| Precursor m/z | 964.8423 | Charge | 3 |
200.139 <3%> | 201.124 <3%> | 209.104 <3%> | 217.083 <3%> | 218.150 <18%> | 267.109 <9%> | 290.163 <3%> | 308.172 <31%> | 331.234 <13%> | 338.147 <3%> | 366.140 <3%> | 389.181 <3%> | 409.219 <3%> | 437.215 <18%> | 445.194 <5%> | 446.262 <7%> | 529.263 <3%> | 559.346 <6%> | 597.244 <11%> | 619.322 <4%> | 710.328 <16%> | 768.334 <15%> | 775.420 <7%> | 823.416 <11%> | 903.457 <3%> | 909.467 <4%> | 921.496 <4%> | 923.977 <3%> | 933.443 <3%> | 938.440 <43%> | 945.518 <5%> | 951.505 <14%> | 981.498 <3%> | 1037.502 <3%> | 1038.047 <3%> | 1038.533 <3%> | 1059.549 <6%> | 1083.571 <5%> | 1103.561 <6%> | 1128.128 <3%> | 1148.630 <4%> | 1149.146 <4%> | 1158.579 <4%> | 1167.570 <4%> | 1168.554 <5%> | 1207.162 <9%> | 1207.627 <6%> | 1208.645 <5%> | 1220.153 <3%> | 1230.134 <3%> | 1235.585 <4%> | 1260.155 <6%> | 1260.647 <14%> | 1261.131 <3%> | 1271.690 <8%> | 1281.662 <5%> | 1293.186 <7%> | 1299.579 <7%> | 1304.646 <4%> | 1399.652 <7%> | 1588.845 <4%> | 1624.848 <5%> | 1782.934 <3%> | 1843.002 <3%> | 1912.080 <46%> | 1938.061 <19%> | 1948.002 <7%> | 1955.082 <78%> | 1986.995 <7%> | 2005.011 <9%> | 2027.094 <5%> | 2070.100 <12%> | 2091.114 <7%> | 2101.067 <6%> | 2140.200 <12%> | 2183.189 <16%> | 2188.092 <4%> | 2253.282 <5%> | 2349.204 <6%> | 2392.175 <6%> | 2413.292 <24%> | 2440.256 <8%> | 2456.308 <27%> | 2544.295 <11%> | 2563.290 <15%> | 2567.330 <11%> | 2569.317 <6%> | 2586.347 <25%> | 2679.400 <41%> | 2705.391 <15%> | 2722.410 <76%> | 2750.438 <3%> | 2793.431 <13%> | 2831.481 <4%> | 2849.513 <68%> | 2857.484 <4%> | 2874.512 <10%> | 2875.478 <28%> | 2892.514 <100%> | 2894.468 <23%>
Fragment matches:
mz,ion
218.150,y2
331.234,y3
446.262,y4
559.346,y5
775.420,y7
945.518,y9
1304.646,y12
921.496,y16^2+
1955.082,y17
2070.100,y18
2183.189,y19
1148.630,y20^2+
2456.308,y21
1293.186,y22^2+
2722.410,y23
2793.431,y24
308.172,b3
437.215,b4
597.244,b5
710.328,b6
823.416,b7
938.440,b8
1207.627,b10
1588.845,b13
923.977,b15^2+
1948.002,b16
2005.011,b17
1059.549,b18^2+
1281.662,b22^2+
200.139,y2-H2O
201.124,y2-NH3
1158.579,y11-NH3
1938.061,y17-NH3
1220.153,y21-NH3^2+
2567.330,y22-H2O
2705.391,y23-NH3
290.163,b3-H2O
1986.995,b17-H2O
2101.067,b18-NH3
2188.092,b19-NH3
2544.295,b22-H2O
409.219,a4
2892.514,p
209.104,internal AH
217.083,internal SE
267.109,internal HE
338.147,internal AHE
445.194,internal SELD
Possible peptides:
- VAHEC[Carbamidomethyl]ILDIRPLK[Carbamyl]EETGISELDIAK (70%)
Observed mass: 2891.505 Da

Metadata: The sample was taken from Enterobacter cloacae. The peptides result from digestion with trypsin. Mass spectrometer used: Q Exactive Plus. Where isotope peaks gave a fragment's charge, it was converted to its singly charged m/z.